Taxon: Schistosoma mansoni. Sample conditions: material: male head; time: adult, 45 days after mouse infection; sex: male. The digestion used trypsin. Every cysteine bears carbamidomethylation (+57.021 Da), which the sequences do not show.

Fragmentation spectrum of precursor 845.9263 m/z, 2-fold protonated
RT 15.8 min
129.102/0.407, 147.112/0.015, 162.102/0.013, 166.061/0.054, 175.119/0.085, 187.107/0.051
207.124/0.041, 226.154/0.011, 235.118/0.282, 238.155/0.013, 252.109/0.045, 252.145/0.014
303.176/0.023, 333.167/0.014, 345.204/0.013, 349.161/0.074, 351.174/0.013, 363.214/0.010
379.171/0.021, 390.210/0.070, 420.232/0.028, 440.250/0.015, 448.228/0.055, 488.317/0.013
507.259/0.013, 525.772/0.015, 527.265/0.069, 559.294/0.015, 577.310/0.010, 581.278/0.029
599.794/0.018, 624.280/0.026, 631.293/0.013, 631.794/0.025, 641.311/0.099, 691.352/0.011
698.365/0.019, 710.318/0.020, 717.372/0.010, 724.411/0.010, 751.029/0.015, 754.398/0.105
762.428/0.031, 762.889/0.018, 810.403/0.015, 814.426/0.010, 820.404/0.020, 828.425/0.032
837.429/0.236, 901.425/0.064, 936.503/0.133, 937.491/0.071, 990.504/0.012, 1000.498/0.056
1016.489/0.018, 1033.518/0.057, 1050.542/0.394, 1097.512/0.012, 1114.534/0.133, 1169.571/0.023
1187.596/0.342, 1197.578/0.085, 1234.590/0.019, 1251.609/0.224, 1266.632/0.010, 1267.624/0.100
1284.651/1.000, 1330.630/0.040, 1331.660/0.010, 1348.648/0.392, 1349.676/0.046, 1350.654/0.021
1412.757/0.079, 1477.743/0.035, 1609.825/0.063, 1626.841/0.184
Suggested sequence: DVKPHNVM[Oxidation]INHSQR 0.99
Chemical formula: C70H115N25O22S; Precursor error: +0.7 ppm; Explained intensity: 67%; Backbone bonds with an ion: 11 of 13; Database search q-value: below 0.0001; Protein: non-specific serine/threonine protein kinase (G4VR11); Residues: 154-167; Protein's organism: Schistosoma mansoni; Measured neutral mass: 1689.838 Da; Order not fixed by the main ion series: D1-K3
Fragment assignments: y1 (175.119) | a2 (187.107) | y2 (303.176) | int. PHN (349.161) | int. HNV (351.174) | int. KPH (363.214) | y3 (390.210) | b4 (440.250) | int. PHNV (448.228) | b9++ (525.772) | y4 (527.265) | b5-H2O (559.294) | b5 (577.310) | y5-NH3 (624.280) | y5 (641.311) | b6 (691.352) | y6 (754.398) | y7-CH4SO (837.429) | y7 (901.425) | y8-CH4SO (936.503) | y8 (1000.498) | b9-NH3 (1033.518) | b9 (1050.542) | y9-NH3 (1097.512) | y9 (1114.534) | y10-CH4SO (1187.596) | y10-NH3 (1234.590) | y10 (1251.609) | y11-CH4SO (1284.651) | y11-H2O (1330.630) | y11 (1348.648) | y12-CH4SO (1412.757)